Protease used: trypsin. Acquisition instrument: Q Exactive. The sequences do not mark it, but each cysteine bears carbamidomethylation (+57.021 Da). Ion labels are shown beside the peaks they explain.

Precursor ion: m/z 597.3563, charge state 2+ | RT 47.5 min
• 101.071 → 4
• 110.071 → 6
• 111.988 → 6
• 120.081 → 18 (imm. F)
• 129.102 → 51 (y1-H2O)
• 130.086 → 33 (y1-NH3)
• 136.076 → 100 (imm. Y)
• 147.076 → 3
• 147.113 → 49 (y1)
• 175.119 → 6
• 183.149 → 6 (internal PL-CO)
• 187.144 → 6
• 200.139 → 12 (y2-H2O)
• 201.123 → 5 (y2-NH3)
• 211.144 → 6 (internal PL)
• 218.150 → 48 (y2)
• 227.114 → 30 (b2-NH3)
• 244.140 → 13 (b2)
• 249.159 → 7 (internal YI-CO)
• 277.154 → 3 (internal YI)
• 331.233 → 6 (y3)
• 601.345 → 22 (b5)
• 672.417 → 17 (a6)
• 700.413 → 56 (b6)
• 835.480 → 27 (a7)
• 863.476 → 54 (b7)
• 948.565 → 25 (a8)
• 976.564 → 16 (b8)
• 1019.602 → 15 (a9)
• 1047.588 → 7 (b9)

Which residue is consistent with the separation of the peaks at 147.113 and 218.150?
The spacing comes out at 71.037. That corresponds to alanine (A), residue mass 71.037.

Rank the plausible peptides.
SRPLFVYIAK, 0.99